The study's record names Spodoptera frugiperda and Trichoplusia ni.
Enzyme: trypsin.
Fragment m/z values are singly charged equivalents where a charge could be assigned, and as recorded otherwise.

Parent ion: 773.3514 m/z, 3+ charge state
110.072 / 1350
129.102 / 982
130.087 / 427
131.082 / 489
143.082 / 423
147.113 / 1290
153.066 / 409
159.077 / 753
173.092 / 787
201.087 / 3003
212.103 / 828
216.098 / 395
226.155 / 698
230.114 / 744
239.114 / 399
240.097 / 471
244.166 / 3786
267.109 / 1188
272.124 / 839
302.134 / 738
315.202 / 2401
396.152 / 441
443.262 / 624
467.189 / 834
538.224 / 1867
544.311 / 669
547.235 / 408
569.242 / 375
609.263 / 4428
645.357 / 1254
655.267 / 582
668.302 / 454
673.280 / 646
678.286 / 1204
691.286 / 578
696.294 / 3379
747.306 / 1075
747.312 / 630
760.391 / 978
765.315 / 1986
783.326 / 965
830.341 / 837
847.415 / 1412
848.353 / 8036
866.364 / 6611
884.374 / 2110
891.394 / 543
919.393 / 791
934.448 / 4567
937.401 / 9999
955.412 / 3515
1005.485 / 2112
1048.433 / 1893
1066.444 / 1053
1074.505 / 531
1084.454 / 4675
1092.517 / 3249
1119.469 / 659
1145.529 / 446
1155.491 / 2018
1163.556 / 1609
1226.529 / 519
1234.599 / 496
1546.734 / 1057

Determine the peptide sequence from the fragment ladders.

Neutral mass 2317.032 Da (precursor m/z 773.3514, 3+).

y ladder, read from the C-terminal end, beginning with water plus a proton (19.018):
y1 147.113: +128.095 = K
y2 244.166: +97.053 = P
y3 315.202: +71.036 = A
y4 443.262: +128.060 = Q
y5 544.311: +101.049 = T
y6 645.357: +101.046 = T
y7 760.391: +115.034 = D
y8 847.415: +87.024 = S
y9 934.448: +87.033 = S
y10 1005.485: +71.037 = A
y11 1092.517: +87.032 = S
y12 1163.556: +71.039 = A
y13 1234.599: +71.043 = A
Going from the last y ion to the whole peptide (MH+): 1083.44 = a stretch of undetermined residues

For the b series, read from the N-terminus and start from a proton (1.007):
b2 267.109: +266.102 = perhaps E + H (order unknown)
b3 396.152: +129.043 = E
b4 467.189: +71.037 = A
b5 538.224: +71.035 = A
b6 609.263: +71.039 = A
b7 696.294: +87.031 = S
b8 783.326: +87.032 = S
b9 884.374: +101.048 = T
b10 955.412: +71.038 = A
b11 1084.454: +129.042 = E
b12 1155.491: +71.037 = A
b13 1226.529: +71.038 = A

The steps fix <266.102>EAAASSTAEAASASSDTTQAPK, where a mass stands for residues that they leave open.

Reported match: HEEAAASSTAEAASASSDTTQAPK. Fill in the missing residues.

266.102: HE, 266.102 by calculation
Peptide mass: 2317.031 Da (calculated).

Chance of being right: 99%
Assignments: 937.401 b10-18; 866.364 b9-18; 1084.454 b11; 934.448 y9; 609.263 b6; 244.166 y2; 955.412 b10; 696.294 b7; 1092.517 y11; 201.087 int(EA); 315.202 y3; 1005.485 y10; 884.374 b9; 1155.491 b12; 765.315 b8-18; 538.224 b5; 1163.556 y12; 847.415 y8; 110.072 imm. H; 147.113 y1; 645.357 y6; 678.286 b7-18; 267.109 b2; 1066.444 b11-18; 129.102 y1-18; 760.391 y7; 783.326 b8; 272.124 int(EAA); 467.189 b4; 212.103 int(TQ-18); 173.092 int(TA); 159.077 int(AS); 230.114 int(TQ); 302.134 int(TAE); 226.155 y2-18; 544.311 y5; 443.262 y4; 1074.505 y11-18; 1226.529 b13; 1234.599 y13; 131.082 int(AS-28); 668.302 a7; 396.152 b3; 130.087 y1-17; 143.082 int(AA); 239.114 a2; 569.242 b12-18^2+